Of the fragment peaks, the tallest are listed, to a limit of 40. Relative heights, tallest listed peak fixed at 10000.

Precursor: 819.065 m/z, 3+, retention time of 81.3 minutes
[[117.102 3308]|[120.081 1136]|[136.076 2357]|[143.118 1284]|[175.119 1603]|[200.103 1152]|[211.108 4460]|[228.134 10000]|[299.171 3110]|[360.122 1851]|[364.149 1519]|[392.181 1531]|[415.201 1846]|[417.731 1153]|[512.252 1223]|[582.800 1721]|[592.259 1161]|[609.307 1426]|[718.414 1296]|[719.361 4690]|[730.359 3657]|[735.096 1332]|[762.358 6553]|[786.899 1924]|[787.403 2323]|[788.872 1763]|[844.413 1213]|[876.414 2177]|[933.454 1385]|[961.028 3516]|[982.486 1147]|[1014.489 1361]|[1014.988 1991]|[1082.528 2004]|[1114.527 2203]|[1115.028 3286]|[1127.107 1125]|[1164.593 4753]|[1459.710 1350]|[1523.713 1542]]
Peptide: VQAEYLDLPM(ox)DGPYKPFHYR (fairly confident)
Modifications: oxidation on M10
Elemental formula: C114H163N27O32S
Monoisotopic mass: 2454.1678 Da
Share of listed intensity explained: 72%
Bond coverage: 8 of 19
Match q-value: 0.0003
Taxon: Phaffia rhodozyma
Measured neutral mass: 2454.173 Da
Order taken from the database: V1-Q2, Y5-L6, D7-L8, P9-D11, G12-K15, P16-Y19
Peak assignments:
228.134 → b2
762.358 → y12 2+
1164.593 → y9
719.361 → y5
211.108 → b2-NH3
730.359 → y12-CH4SO 2+
1115.028 → y18 2+ M+1
299.171 → b3
136.076 → Y immonium
1114.527 → y18 2+
876.414 → y14 2+
1082.528 → y18-CH4SO 2+
1014.988 → y16 2+ M+1
360.122 → int. PM(ox)D
582.800 → y9 2+
175.119 → y1
1523.713 → y12
392.181 → int. YLD
364.149 → int. AEY
1014.489 → y16 2+
1459.710 → y12-CH4SO
844.413 → y14-CH4SO 2+
200.103 → int. QA
982.486 → y16-CH4SO 2+
120.081 → F immonium

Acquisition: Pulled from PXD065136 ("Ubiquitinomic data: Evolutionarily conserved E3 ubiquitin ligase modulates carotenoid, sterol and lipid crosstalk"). Organism of origin: Phaffia rhodozyma. The sample: strain: CBS 6938; material: cells; time: 12 h culture; extract: K-ε-GG ubiquitin remnant peptide enrichment. Digestion enzyme: trypsin. Mass spectrometer Q Exactive HF-X, fragmentation HCD.